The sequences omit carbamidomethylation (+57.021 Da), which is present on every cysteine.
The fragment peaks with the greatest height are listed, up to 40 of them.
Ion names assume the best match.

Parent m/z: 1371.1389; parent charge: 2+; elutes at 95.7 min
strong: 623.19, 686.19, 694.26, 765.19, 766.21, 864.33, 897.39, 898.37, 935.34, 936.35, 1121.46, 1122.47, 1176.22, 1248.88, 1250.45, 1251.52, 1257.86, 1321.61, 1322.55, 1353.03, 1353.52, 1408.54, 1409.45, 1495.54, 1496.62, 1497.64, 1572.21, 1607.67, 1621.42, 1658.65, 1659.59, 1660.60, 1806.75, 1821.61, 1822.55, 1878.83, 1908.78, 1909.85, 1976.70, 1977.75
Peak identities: 623.19: y5; 694.26: y6 +A; 765.19: y7 +A; 864.33: y8 +V; 935.34: y9 +A; 1121.46: y10 +W; 1250.45: y11 +E; 1321.61: y12 +A; 1408.54: y13 +S; 1495.54: y14 +S; 1658.65: y15 +Y; 1821.61: y16 +Y; 1908.78: y17 +S; 1176.22: y22^2; 1806.75: b17; 1976.70: b19 +AV; 1248.88: y23-18^2 or y23-17^2; 766.21: y7 13C; 936.35: y9 13C; 1122.47: y10 13C; 1251.52: y11 13C; 1322.55: y12 13C; 1409.45: y13 13C; 1496.62: y14 13C; 1659.59: y15 13C; 1822.55: y16 13C; 1909.85: y17 13C; 1977.75: b19 13C
Best candidate: AGVYSSGPNSYYSSAEWAVAAEYAIK (99%)
Molecular formula: C125H177N29O41
Precursor mass error: -0.9 ppm
Explained intensity: 79%
Backbone bonds with an ion: 14 of 25
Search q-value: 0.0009
Neutral mass: 2740.263 Da
Specificity: one end was not made by the enzyme
Order not shown by the fragments: A1-Y4, S5-N9, E22-K26

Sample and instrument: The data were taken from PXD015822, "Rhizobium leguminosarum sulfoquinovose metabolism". The biological material was derived from Rhizobium cf. leguminosarum. Sample details: material: whole cell lysate; treatment: sulfoquinovose. The sample was digested using trypsin. Peptides were fragmented with CID and the spectra were recorded on LTQ Orbitrap Elite. MS2 resolution: low (0.5 m/z tolerance).